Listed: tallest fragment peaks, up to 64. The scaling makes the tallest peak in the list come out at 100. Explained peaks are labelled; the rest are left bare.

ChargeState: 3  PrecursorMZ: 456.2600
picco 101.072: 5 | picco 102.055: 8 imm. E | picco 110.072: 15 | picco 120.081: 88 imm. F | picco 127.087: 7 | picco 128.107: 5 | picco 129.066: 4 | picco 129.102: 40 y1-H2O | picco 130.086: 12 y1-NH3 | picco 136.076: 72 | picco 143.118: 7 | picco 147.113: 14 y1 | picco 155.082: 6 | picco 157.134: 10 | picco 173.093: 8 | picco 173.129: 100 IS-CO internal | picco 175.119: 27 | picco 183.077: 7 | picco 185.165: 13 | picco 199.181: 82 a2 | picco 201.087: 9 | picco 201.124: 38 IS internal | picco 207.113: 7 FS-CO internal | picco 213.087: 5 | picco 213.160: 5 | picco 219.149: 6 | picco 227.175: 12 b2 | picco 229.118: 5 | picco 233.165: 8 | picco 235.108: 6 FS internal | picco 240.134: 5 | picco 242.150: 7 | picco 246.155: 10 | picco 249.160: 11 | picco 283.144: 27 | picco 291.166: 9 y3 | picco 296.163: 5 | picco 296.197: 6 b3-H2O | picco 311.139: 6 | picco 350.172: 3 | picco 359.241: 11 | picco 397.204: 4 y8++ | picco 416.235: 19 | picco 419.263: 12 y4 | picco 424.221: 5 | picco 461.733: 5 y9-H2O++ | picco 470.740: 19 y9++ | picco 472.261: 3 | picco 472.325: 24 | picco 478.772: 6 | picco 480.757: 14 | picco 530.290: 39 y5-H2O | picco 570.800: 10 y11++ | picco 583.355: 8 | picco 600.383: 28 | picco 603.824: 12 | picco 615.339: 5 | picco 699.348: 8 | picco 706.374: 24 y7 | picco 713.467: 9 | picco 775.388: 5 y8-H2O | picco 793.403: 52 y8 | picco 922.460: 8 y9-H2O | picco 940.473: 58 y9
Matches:
* IISIFSGTEKGSK | high
Monoisotopic mass: 1365.7504 Da | Mass error: +5.7 ppm | Explained intensity: 59% | Cleavages seen: 7 of 12 | Source protein: Serine/threonine-protein kinase PAK 2 (PAK2, Q13177) | Location: 53-65 | Precursor neutral mass: 1365.758 Da | Order not fixed by the main ion series: S3-I4, G7-E9, G11-S12

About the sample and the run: The material is from Homo sapiens. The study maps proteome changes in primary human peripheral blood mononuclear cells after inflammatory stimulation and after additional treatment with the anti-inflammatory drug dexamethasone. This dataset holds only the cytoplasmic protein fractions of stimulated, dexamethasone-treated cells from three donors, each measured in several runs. Enzyme used for proteolysis: trypsin. MS/MS fragmentation: HCD.